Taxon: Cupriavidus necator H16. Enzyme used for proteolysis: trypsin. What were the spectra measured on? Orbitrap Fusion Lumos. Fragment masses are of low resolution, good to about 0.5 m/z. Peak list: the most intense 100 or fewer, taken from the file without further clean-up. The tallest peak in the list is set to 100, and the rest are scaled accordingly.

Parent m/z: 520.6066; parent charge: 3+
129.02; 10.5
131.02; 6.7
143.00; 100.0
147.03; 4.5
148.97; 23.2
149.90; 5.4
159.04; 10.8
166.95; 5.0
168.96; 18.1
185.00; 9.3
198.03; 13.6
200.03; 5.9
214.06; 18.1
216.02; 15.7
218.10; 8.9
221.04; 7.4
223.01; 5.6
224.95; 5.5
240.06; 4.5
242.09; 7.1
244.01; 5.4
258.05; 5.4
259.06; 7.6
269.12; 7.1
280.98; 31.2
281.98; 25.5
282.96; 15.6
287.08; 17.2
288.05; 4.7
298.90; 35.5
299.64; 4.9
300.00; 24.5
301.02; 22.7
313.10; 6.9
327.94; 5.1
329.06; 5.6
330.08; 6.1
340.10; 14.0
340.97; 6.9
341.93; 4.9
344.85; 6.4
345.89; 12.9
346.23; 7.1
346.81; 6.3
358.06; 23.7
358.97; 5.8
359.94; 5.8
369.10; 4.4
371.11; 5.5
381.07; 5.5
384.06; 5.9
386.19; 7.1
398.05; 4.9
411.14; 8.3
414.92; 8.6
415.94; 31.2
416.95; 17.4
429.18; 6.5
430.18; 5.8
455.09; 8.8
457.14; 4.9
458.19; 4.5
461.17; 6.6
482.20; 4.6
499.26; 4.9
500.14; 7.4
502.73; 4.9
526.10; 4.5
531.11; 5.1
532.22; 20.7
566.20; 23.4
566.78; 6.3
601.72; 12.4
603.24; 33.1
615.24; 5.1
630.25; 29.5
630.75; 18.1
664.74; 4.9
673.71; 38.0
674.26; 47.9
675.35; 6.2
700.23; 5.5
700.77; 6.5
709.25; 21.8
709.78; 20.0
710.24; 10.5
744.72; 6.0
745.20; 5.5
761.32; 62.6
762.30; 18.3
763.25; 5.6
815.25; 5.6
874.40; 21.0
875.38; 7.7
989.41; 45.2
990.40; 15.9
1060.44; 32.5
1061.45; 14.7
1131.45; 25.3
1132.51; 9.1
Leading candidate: AAASGAAADLSAAADKAK
Reliability: confident
Molecular formula: C64H110N20O25
Calculated monoisotopic mass: 1558.7951 Da
Precursor error: +1.8 ppm
Share of listed intensity explained: 52%
Backbone bonds with an ion: 16 of 17
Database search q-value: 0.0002
Protein match: LIPOPROTEIN (H16_A3341, Q0K6G1)
Position in protein: 61-78
Taxon: Cupriavidus necator
Residues whose order the peaks leave open: none
Matched peaks:
* 129.02 = y_1-H2O
* 143.00 = b_2
* 147.03 = y_1
* 200.03 = y_2-H2O
* 214.06 = b_3
* 218.10 = y_2
* 340.10 = b_5-H2O
* 346.23 = y_3
* 358.06 = b_5
* 358.97 = b_5 M+1
* 411.14 = b_6-H2O
* 461.17 = y_4
* 482.20 = b_7-H2O
* 500.14 = b_7
* 532.22 = y_5
* 566.20 = y_12²⁺
* 601.72 = y_13²⁺
* 603.24 = y_6
* 630.25 = y_14²⁺
* 673.71 = y_15²⁺
* 674.26 = y_7
* 675.35 = y_7 M+1
* 709.25 = y_16²⁺
* 761.32 = y_8
* 762.30 = y_8 M+1
* 874.40 = y_9
* 875.38 = y_9 M+1
* 989.41 = y_10
* 990.40 = y_10 M+1
* 1060.44 = y_11
* 1061.45 = y_11 M+1
* 1131.45 = y_12
* 1132.51 = y_12 M+1